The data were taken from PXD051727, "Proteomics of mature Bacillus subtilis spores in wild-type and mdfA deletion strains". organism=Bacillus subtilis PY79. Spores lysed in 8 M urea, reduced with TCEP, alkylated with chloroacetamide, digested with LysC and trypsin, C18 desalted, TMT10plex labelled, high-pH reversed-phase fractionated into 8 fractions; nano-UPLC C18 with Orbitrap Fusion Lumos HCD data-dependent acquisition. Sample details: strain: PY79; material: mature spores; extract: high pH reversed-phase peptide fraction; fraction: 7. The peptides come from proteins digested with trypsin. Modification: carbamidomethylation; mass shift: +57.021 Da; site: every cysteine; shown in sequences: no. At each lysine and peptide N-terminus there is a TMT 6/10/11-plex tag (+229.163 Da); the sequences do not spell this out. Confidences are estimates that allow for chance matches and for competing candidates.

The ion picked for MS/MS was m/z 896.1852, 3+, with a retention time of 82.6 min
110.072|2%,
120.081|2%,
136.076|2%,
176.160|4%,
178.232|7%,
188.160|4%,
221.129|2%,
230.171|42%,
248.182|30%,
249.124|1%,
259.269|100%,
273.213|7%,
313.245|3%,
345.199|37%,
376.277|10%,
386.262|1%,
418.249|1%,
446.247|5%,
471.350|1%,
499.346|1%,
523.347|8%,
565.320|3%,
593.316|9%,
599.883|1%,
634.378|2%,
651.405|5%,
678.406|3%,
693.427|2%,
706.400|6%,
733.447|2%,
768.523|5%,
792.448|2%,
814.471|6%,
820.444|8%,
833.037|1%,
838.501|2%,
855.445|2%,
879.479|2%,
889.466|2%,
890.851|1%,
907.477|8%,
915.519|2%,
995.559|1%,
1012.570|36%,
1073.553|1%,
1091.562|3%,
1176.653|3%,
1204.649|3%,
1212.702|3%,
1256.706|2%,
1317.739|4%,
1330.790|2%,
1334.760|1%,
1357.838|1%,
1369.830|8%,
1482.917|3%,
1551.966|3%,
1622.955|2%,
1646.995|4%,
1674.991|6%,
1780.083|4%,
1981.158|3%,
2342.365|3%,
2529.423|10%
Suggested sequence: N[Deamidated]TFINSPSLLKPTYQFK
Probability: 0.99
Other contenders: n/a
PTMs: deamidation on N1 | Molecular formula: C118[13C]12H203N24[15N]3O33 | Calculated monoisotopic mass: 2685.5350 Da | Precursor error: -0.5 ppm | Explained intensity: 57% | Bonds covered: 15 of 16 | Source protein: Methylenetetrahydrofolate--tRNA-(uracil-5-)-methyltransferase TrmFO (trmFO, P39815) | Residues: 313-329 | Protein's organism: Bacillus subtilis | Stretches of unproven order: P7-S8
Fragment annotation: 120.08 = imm F | 136.08 = imm Y | 221.13 = internal-TF-CO | 230.17 = tag ion | 249.12 = internal-TF | 345.20 = b1 | 376.28 = y1 | 418.25 = a2 | 446.25 = b2 | 471.35 = internal-LK | 523.35 = y2 | 565.32 = a3 | 593.32 = b3 | 634.38 = y3-NH3 | 651.41 = y3 | 678.41 = a4 | 706.40 = b4 | 733.45 = y8-NH3++ | 768.52 = internal-PSLLK | 792.45 = a5 | 814.47 = y4 | 820.44 = b5 | 879.48 = a6 | 889.47 = b6-H2O | 907.48 = b6 | 915.52 = y5 | 1012.57 = y6 | 1073.55 = b8-H2O | 1091.56 = b8 | 1176.65 = a9 | 1204.65 = b9 | 1317.74 = b10 | 1369.83 = y7 | 1482.92 = y8 | 1647.00 = a11 | 1674.99 = b11 | 1780.08 = y11 | 1981.16 = y13 | 2342.37 = y16